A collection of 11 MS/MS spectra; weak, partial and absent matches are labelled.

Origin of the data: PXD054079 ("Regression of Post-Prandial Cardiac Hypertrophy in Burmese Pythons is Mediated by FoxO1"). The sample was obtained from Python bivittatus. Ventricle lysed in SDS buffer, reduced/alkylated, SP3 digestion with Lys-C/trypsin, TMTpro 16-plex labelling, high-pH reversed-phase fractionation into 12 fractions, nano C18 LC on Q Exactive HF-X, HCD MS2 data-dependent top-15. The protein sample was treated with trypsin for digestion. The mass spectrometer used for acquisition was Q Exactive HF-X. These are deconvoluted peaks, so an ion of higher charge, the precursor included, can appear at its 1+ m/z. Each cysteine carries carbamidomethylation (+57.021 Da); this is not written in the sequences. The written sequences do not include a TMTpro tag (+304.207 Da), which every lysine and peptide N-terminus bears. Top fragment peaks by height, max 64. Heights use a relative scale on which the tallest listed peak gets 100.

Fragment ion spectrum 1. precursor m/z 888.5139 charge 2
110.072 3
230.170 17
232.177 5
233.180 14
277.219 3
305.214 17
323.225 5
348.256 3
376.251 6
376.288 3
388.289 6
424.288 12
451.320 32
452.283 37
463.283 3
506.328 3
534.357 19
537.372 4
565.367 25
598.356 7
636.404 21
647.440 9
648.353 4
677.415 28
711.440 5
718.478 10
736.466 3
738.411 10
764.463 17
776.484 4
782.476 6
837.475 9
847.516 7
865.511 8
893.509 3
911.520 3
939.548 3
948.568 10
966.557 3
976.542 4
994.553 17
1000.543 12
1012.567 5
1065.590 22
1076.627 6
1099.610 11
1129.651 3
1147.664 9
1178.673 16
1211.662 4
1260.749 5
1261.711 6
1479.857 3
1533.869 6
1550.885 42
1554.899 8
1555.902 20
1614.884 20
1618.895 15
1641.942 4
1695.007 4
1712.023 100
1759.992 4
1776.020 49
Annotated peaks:
1776.02 → p
451.32 → y1
677.42 → y3
305.21 → cleaved tag
1000.54 → b6
1099.61 → b7
738.41 → b4
837.48 → b5
376.25 → b1
776.48 → y4
348.26 → a1
939.55 → y5
463.28 → b2
Proposed sequence: ASFQVYVPEK
How sure: confident, 99%
Other candidates: nothing close
Modified residues: only the fixed ones | Calculated mass: 1775.0115 Da | Explained intensity: 24% | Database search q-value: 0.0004 | Species: Python bivittatus

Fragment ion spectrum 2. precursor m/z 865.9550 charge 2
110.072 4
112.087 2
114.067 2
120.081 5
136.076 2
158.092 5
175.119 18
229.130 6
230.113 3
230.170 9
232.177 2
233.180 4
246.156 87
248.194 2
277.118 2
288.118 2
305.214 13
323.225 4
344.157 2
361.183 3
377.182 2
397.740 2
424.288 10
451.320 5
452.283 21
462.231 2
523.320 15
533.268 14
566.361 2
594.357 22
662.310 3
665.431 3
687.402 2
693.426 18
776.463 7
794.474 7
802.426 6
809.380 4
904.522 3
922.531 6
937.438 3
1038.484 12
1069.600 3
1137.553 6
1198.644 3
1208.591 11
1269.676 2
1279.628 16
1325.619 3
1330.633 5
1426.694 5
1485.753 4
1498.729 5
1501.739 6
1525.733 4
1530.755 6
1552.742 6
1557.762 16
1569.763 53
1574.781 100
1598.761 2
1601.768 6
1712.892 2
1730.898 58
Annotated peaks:
246.16 → y2
1730.90 → p
594.36 → b3
452.28 → b1
693.43 → b4
175.12 → y1
1279.63 → y12
523.32 → b2
533.27 → y5
305.21 → cleaved tag
1038.48 → y9
1208.59 → y11
424.29 → a1
776.46 → b5-H2O
794.47 → b5
229.13 → y2-NH3
922.53 → b6
1137.55 → y10
120.08 → F immonium
158.09 → y1-NH3
1485.75 → b11
809.38 → y7
1198.64 → b8
361.18 → y3
1069.60 → b7
230.11 → internal-TQ
904.52 → b6-H2O
662.31 → y6
937.44 → y8
665.43 → a4
112.09 → R-NH3 immonium
566.36 → a3
1269.68 → b9
344.16 → y3-NH3
277.12 → internal-FE
377.18 → internal-TQF
288.12 → internal-ATD
462.23 → y4
Proposed sequence: FAAVTQFEATDAR
How sure: confident, 99%
Other candidates: nothing close
Modified residues: only the fixed ones | Calculated mass: 1729.8960 Da | Explained intensity: 61% | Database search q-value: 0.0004 | Species: Python bivittatus

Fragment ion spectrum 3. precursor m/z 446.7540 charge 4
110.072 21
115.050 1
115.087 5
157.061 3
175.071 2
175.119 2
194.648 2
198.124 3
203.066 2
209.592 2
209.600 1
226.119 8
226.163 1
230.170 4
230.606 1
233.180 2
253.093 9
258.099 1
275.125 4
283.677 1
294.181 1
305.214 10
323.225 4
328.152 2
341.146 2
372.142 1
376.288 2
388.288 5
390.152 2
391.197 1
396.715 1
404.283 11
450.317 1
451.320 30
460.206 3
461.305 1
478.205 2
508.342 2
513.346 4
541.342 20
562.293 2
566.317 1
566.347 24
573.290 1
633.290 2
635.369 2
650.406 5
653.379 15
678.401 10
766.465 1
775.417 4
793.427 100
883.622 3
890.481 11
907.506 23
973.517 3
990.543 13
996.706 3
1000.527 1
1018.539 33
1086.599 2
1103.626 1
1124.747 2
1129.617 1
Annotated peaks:
793.43 → b4
1018.54 → b6
451.32 → y1
566.35 → y2
110.07 → H immonium
541.34 → b2
653.38 → y3
990.54 → a6
890.48 → b5
404.28 → b1
305.21 → cleaved tag
678.40 → b3
253.09 → internal-HD
226.12 → internal-PQ
650.41 → a3
275.13 → internal-HH
775.42 → b4-H2O
513.35 → a2
198.12 → internal-PQ-CO
376.29 → a1
635.37 → y3-H2O
203.07 → internal-SD
175.07 → internal-SD-CO
478.21 → internal-HDPQ
390.15 → internal-HHD
341.15 → internal-DPQ
766.47 → y4
226.16 → y1++
566.32 → b7++
1000.53 → b6-H2O
283.68 → y2++
Proposed sequence: VHHDPQLSDK
How sure: confident, 99%
Other candidates: nothing close
Modified residues: only the fixed ones | Calculated mass: 1782.9874 Da | Explained intensity: 80% | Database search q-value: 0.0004 | Species: Python bivittatus

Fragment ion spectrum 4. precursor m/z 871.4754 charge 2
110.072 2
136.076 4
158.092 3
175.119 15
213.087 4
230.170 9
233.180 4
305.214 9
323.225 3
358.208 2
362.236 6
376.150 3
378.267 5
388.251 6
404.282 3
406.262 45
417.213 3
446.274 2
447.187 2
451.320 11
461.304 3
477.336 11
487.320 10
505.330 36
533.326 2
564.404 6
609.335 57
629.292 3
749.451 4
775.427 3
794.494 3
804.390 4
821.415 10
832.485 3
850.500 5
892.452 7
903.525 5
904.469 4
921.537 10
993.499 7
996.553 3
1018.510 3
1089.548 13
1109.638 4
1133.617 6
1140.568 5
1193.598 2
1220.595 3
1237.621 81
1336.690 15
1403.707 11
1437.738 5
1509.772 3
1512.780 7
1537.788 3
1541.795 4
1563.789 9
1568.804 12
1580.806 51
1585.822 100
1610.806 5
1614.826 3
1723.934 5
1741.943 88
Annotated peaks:
1741.94 → p
1237.62 → y11
609.34 → y5
406.26 → b1
505.33 → b2
175.12 → y1
1336.69 → y12
477.34 → a2
487.32 → b2-H2O
821.42 → y7
921.54 → b6
305.21 → cleaved tag
892.45 → y8
993.50 → y9
1133.62 → b8
1140.57 → y10
850.50 → b5
378.27 → a1
903.53 → b6-H2O
749.45 → b4
213.09 → internal-PD
804.39 → y7-NH3
136.08 → Y immonium
832.49 → b5-H2O
629.29 → internal-PFTAPD
1220.60 → y11-NH3
158.09 → y1-NH3
417.21 → internal-PFTA
376.15 → internal-PDY
447.19 → internal-APDY
358.21 → y3-NH3
446.27 → y4
Proposed sequence: TVPFTAPDYASLR
How sure: confident, 99%
Other candidates: nothing close
Modified residues: only the fixed ones | Calculated mass: 1740.9371 Da | Explained intensity: 60% | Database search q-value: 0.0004 | Species: Python bivittatus

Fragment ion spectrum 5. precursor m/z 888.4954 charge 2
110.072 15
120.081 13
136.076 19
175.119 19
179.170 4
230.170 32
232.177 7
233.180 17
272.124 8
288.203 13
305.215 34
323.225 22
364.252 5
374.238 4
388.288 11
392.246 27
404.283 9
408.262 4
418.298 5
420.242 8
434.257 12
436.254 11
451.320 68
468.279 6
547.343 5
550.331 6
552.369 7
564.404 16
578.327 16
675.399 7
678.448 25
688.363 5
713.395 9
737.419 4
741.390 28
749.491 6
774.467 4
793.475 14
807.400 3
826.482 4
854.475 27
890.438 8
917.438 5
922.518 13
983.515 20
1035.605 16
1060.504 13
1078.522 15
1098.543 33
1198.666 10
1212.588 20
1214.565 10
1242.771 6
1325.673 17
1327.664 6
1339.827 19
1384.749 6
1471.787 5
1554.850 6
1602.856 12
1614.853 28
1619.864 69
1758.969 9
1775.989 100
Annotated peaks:
1775.99 → p
451.32 → y1
305.22 → cleaved tag
1098.54 → b6
741.39 → b3
854.48 → b4
392.25 → b1
678.45 → y3
1212.59 → b7
983.52 → b5
136.08 → Y immonium
1325.67 → b8
564.40 → y2
1035.61 → y6
578.33 → b2
793.48 → y4
922.52 → y5
1198.67 → y7
713.40 → a3
1384.75 → y8
550.33 → a2
364.25 → a1
826.48 → a4
Proposed sequence: SWYLEDNIK
How sure: confident, 99%
Other candidates: nothing close
Modified residues: only the fixed ones | Calculated mass: 1774.9751 Da | Explained intensity: 53% | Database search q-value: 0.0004 | Species: Python bivittatus

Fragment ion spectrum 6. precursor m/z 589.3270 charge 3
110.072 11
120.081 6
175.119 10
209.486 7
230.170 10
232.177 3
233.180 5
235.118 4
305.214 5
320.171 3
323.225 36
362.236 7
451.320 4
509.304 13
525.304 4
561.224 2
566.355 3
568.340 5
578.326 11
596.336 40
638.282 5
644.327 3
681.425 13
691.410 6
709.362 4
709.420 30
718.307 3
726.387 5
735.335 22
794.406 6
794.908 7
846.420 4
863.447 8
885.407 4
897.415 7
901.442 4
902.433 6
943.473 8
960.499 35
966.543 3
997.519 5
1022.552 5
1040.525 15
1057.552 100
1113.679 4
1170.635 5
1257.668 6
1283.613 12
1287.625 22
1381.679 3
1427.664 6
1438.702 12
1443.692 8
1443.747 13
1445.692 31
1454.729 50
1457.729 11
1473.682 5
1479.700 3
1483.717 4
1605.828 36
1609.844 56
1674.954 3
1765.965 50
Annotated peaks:
1057.55 → y8
1765.97 → p
596.34 → b3
709.42 → b4
1040.53 → y8-NH3
681.43 → a4
509.30 → b2
578.33 → b3-H2O
175.12 → y1
362.24 → b1
1257.67 → y10
120.08 → F immonium
691.41 → b4-H2O
1170.64 → y9
568.34 → a3
305.21 → cleaved tag
Proposed sequence: GFSILDPTRWNR
How sure: fairly confident, 90%
Other candidates: nothing close
Modified residues: only the fixed ones | Calculated mass: 1764.9596 Da | Explained intensity: 38% | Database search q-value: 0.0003 | Species: Python bivittatus

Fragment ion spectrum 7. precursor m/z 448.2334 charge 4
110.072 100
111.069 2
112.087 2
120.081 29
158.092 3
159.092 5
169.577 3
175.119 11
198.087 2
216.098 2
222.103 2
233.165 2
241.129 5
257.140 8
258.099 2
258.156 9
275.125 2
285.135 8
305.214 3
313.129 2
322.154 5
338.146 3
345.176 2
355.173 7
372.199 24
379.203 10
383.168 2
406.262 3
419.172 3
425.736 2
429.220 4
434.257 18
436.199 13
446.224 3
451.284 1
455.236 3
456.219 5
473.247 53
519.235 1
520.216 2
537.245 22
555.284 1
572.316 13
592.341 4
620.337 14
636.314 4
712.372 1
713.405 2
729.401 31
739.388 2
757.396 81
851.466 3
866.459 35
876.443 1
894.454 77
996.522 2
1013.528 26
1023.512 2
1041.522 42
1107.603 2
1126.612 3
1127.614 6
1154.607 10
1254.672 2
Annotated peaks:
110.07 → H immonium
757.40 → b3
894.45 → b4
473.25 → y4-CH4SO
1041.52 → b5
866.46 → a4
729.40 → a3
120.08 → F immonium
1013.53 → a5
372.20 → y3-CH4SO
537.25 → y4
434.26 → b1
620.34 → b2
572.32 → y5-CH4SO
436.20 → y3
175.12 → y1
1154.61 → b6
379.20 → b3++
258.16 → y2-CH4SO
285.14 → internal-HF
257.14 → internal-HF-CO
159.09 → W immonium
322.15 → y2
636.31 → y5
592.34 → a2
1126.61 → a6
158.09 → y1-NH3
305.21 → cleaved tag
406.26 → a1
419.17 → y3-NH3
520.22 → y4-NH3
275.13 → internal-HH
345.18 → y8+++
216.10 → internal-TN
739.39 → b3-H2O
112.09 → R-NH3 immonium
198.09 → internal-TN-H2O
1023.51 → b5-H2O
519.24 → y4-H2O
876.44 → b4-H2O
Proposed sequence: EWHHFLVTNM[Oxidation]R
How sure: confident, 99%
Other candidates: nothing close
Modified residues: oxidation on M10 | Calculated mass: 1788.9054 Da | Explained intensity: 91% | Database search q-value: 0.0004 | Species: Python bivittatus

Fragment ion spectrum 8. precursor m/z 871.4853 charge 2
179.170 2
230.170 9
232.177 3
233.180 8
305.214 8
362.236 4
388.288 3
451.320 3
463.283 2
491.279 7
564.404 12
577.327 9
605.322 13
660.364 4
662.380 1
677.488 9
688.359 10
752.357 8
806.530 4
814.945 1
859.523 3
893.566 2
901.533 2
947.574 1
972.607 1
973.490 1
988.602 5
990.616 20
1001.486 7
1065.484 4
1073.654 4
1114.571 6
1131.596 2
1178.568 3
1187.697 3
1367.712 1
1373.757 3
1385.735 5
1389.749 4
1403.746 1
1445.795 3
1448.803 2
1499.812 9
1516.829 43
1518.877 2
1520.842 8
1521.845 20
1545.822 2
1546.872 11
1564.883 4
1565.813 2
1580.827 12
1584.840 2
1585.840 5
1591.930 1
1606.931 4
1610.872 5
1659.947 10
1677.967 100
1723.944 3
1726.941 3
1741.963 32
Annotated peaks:
1741.96 → p
990.62 → y6
605.32 → b3
564.40 → y2
1546.87 → b9-CH4SO
688.36 → b4-CH4SO
577.33 → a3
677.49 → y3
305.21 → cleaved tag
752.36 → b4
491.28 → b2
1001.49 → b7-CH4SO
1114.57 → b8-CH4SO
1610.87 → b9
362.24 → b1
1073.65 → y7-CH4SO
806.53 → y4
1065.48 → b7
1187.70 → y8-CH4SO
1178.57 → b8
859.52 → internal-PSELK
463.28 → a2
893.57 → y5
972.61 → y6-H2O
Proposed sequence: GENM[Oxidation]PSELKL
How sure: confident, 99%
Other candidates: nothing close
Modified residues: oxidation on M4 | Calculated mass: 1740.9577 Da | Explained intensity: 38% | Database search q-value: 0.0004 | Species: Python bivittatus

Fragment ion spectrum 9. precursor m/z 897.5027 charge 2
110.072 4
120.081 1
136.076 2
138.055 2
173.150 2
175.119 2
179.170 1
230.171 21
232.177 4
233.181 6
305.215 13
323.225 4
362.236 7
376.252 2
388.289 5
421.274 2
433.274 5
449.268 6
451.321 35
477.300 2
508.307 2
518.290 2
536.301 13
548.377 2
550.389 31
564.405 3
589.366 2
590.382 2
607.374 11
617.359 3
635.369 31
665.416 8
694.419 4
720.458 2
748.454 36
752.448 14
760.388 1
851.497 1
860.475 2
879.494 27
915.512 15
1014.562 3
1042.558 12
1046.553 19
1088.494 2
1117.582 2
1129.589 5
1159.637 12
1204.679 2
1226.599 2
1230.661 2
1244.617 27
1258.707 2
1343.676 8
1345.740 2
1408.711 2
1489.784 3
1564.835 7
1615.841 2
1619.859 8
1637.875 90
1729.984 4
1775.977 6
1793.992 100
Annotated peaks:
1793.99 → p
748.45 → b5
451.32 → y1
550.39 → y2
635.37 → b4
879.49 → b6
1244.62 → b9
1046.55 → y6
915.51 → y5
752.45 → y4
536.30 → b3
305.22 → cleaved tag
1042.56 → b7
1159.64 → y7
607.37 → a4
1343.68 → b10
665.42 → y3
362.24 → b1
449.27 → b2
1129.59 → b8
1014.56 → a7
617.36 → b4-H2O
720.46 → a5
136.08 → Y immonium
1345.74 → y9
518.29 → b3-H2O
508.31 → a3
1258.71 → y8
421.27 → a2
1226.60 → b9-H2O
851.50 → a6
Proposed sequence: GSSVIMYSDVK
How sure: confident, 99%
Other candidates: nothing close
Modified residues: only the fixed ones | Calculated mass: 1792.9890 Da | Explained intensity: 69% | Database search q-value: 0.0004 | Species: Python bivittatus

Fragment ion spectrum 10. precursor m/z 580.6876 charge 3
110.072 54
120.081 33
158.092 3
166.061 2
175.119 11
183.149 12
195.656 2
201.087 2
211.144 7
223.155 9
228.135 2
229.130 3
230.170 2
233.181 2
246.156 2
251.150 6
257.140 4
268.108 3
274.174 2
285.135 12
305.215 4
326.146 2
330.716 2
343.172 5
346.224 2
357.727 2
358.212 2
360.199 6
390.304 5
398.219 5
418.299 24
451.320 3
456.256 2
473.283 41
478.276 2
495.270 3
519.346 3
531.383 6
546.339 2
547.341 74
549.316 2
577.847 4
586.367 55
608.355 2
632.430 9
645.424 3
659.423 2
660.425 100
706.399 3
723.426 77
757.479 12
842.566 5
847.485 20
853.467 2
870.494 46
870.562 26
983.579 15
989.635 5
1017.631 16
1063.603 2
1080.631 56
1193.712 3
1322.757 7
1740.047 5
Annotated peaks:
660.43 → b3
723.43 → y6
547.34 → b2
1080.63 → y9
586.37 → y5
110.07 → H immonium
870.49 → y7
473.28 → y4
120.08 → F immonium
870.56 → b5
418.30 → b1
1017.63 → b6
983.58 → y8
183.15 → internal-IP-CO
285.14 → internal-FH
757.48 → b4
175.12 → y1
632.43 → a3
223.16 → internal-HI-CO
211.14 → internal-IP
1322.76 → y11
251.15 → internal-HI
360.20 → y3
390.30 → a1
842.57 → a5
398.22 → internal-IFH
989.64 → a6
343.17 → y3-NH3
1740.05 → p
305.22 → cleaved tag
257.14 → internal-FH-CO
577.85 → b7++
519.35 → a2
1193.71 → y10
495.27 → internal-PIFH
706.40 → y6-NH3
229.13 → y2-NH3
158.09 → y1-NH3
358.21 → internal-PIF
456.26 → y4-NH3
608.36 → internal-PIFHI
228.14 → internal-LN
246.16 → y2
1063.60 → y9-NH3
853.47 → y7-NH3
478.28 → internal-HILN
Proposed sequence: IEIPIFHILNAR
How sure: tentative, 50%
Other candidates: IEIPLFHILNAR - tentative, 50%
The I/L forms fit the peaks equally well.

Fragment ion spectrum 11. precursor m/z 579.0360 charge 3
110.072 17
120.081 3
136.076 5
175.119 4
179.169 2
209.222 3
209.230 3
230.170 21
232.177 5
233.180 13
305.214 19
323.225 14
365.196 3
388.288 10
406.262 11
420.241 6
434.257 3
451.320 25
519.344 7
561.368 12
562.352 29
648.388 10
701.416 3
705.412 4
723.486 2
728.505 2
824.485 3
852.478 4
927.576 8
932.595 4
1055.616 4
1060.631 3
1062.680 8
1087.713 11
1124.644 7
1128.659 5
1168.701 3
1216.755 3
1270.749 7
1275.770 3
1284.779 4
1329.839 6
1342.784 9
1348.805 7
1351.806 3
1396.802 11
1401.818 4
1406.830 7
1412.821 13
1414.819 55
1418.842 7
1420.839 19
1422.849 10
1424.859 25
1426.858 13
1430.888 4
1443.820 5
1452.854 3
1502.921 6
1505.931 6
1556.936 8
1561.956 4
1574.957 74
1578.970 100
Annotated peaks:
451.32 → y1
305.21 → cleaved tag
1087.71 → y4
406.26 → b1
648.39 → b3
519.34 → b2
1329.84 → y6
852.48 → b5
1284.78 → b6
705.41 → b4
1216.76 → y5
824.49 → a5
120.08 → F immonium
Proposed sequence: TLEGFKK
How sure: fairly confident, 90%
Other candidates: nothing close
Modified residues: only the fixed ones | Calculated mass: 1734.0861 Da | Explained intensity: 16% | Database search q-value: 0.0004 | Species: Python bivittatus